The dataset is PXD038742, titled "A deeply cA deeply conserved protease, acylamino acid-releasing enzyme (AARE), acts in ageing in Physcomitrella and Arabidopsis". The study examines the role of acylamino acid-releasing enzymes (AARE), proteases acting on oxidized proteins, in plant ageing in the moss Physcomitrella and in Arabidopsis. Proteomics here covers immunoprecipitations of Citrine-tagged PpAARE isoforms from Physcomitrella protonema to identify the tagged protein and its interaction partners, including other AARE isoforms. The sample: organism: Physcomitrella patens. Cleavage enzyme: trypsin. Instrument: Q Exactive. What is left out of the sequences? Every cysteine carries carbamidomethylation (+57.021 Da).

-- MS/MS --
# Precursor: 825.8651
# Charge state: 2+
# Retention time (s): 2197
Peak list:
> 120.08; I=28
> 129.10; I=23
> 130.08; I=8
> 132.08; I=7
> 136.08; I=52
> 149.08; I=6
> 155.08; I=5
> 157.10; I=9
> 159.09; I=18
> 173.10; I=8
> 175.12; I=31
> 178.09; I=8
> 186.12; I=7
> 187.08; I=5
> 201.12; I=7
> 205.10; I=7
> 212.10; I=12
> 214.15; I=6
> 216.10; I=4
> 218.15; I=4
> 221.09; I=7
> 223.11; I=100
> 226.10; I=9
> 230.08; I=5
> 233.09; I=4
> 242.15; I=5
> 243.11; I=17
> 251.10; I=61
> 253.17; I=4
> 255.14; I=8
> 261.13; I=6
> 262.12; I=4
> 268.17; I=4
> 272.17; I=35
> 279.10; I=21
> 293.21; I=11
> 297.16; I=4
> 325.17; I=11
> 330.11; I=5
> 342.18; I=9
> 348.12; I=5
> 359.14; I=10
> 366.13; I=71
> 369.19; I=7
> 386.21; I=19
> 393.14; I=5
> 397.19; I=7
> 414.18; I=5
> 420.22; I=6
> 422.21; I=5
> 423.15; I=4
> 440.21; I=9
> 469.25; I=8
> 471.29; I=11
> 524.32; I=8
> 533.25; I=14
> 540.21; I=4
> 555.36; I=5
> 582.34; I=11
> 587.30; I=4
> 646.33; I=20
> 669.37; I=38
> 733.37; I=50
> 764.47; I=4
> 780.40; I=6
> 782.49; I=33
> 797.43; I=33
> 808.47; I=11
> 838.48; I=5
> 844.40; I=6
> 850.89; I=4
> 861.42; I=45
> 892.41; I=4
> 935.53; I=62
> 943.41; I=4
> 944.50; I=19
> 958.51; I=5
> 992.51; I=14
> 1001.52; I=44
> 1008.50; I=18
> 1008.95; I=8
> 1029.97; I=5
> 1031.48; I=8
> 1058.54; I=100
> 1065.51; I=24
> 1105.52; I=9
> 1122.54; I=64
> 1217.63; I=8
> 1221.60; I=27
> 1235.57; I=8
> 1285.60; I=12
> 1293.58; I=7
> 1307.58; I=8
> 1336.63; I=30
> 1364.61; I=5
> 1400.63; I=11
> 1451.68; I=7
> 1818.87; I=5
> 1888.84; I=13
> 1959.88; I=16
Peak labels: y1 +R (175.12), y2 +P (272.17), y3 +N (386.21), y4 +M(+15.99) (533.25), y5 +L (646.33), y6 +S (733.37), y7 +Q (861.42), y8 +F (1008.50), y9 +G (1065.51), y10 +G (1122.54), y11 +Y (1285.60), y12 +D (1400.63), b2 +SY (251.10), b3 +D (366.13), y2-NH3 (255.14), y3-NH3 (369.19), y4-CH4SO (469.25), y5-CH4SO (582.34), y6-CH4SO (669.37), y7-CH4SO (797.43), y7-NH3 (844.40), y7-H2O^2+ (422.21), y8-CH4SO (944.50), y9-CH4SO (1001.52), y10-CH4SO (1058.54), y11-CH4SO (1221.60), y12-CH4SO (1336.63), b2-H2O (233.09), b3-H2O (348.12), a2 (223.11), SL internal (201.12), NP internal (212.10), QS internal (216.10), YG internal (221.09), GGF internal (262.12), YD internal (279.10), M(+15.99)NP internal (359.14), DYGG internal (393.14), imm. F (120.08), imm. Y (136.08)
Possible peptides:
* SYDYGGFQSLM(+15.99)NPR (99%)
PTMs: oxidation on M11
Precursor mass error: +0.8 ppm
Matched intensity: 67%
Cleavages seen: 12 of 13
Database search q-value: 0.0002
Precursor neutral mass: 1649.716 Da
Residues the ladder does not order: S1-Y2